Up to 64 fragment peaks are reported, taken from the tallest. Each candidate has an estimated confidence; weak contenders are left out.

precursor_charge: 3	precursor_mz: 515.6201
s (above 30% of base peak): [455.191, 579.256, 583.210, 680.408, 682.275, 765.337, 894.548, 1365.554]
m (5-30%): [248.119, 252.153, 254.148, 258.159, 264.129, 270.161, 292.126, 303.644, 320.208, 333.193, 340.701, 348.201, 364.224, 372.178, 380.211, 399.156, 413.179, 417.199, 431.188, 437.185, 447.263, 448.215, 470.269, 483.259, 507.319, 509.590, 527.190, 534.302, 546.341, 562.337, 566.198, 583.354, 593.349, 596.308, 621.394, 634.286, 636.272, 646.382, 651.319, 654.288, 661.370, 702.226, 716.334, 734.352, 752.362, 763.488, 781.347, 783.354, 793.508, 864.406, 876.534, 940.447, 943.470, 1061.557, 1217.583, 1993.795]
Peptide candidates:
- QYYPVTIPLHVSK | very high
Modified residues: none; Calculated monoisotopic mass: 1543.8399 Da; Intensity explained: 34%; Cleavages seen: 7 of 12; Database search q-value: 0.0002; Neutral mass: 1543.838 Da; Order taken from the database: Q1-Y2, P4-V5, H10-K13
Peak assignments:
- a2, 264.129
- b2, 292.126
- int(PLH), 348.201
- y10+++, 364.224
- b3-H2O, 437.185
- b3, 455.191
- y4, 470.269
- int(PLHVS), 534.302
- y5, 583.354
- int(PVTIPL), 621.394
- b5-NH3, 634.286
- b5, 651.319
- y6, 680.408
- b6-H2O, 734.352
- b6, 752.362
- y7, 793.508
- y8-H2O, 876.534
- y8, 894.548

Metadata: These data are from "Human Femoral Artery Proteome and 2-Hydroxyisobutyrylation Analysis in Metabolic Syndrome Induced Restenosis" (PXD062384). Sample from Homo sapiens. The proteins were cleaved with trypsin. Spectra from timsTOF Pro. Multiply charged fragments may be listed at their singly charged m/z, since the data were charge-deconvoluted.